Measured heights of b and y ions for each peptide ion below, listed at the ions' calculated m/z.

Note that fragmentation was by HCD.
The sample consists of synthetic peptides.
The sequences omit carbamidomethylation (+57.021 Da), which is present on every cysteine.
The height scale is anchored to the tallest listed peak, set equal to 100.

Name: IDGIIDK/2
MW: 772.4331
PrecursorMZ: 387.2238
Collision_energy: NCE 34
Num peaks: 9
147.113 46 y_1
229.118 25 b_2
262.140 100 y_2
286.140 66 b_3
375.224 59 y_3
399.224 6 b_4
488.308 6 y_4
545.329 40 y_5
660.356 45 y_6

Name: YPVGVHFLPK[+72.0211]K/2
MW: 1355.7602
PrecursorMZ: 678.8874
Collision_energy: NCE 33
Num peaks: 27
147.113 24 y_1
261.123 27 b_2
347.229 19 y_2
360.192 5 b_3
400.708 3 b_7++
417.213 9 b_4
421.250 10 y_6++
444.282 100 y_3
457.250 2 b_8++
470.784 1 y_7++
499.295 12 y_8++
516.282 6 b_5
548.829 11 y_9++
557.366 17 y_4
597.356 56 y_10++
605.835 1 b_10++
653.341 5 b_6
704.434 16 y_5
800.409 16 b_7
841.493 30 y_6
913.493 32 b_8
940.561 5 y_7
997.583 35 y_8
1010.546 2 b_9
1096.651 21 y_9
1193.704 7 y_10
1210.662 8 b_10

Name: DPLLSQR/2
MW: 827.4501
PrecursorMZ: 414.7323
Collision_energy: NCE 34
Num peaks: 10
175.119 39 y_1
213.087 29 b_2
303.178 7 y_2
326.171 17 b_3
357.219 6 y_6++
390.210 58 y_3
439.255 2 b_4
503.294 100 y_4
616.378 62 y_5
713.430 3 y_6

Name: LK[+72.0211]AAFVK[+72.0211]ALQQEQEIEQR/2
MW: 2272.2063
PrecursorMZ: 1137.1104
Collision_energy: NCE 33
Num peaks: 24
175.119 34 y_1
303.178 46 y_2
314.207 68 b_2
385.245 83 b_3
432.220 37 y_3
456.282 35 b_4
545.304 24 y_4
603.350 18 b_5
674.347 13 y_5
702.419 19 b_6
802.405 24 y_6
902.535 10 b_7
931.448 30 y_7
973.572 12 b_8
1059.506 43 y_8
1086.656 5 b_9
1187.565 53 y_9
1300.649 73 y_10
1371.686 100 y_11
1571.802 85 y_12
1670.871 41 y_13
1817.939 23 y_14
1888.976 12 y_15
1960.013 14 y_16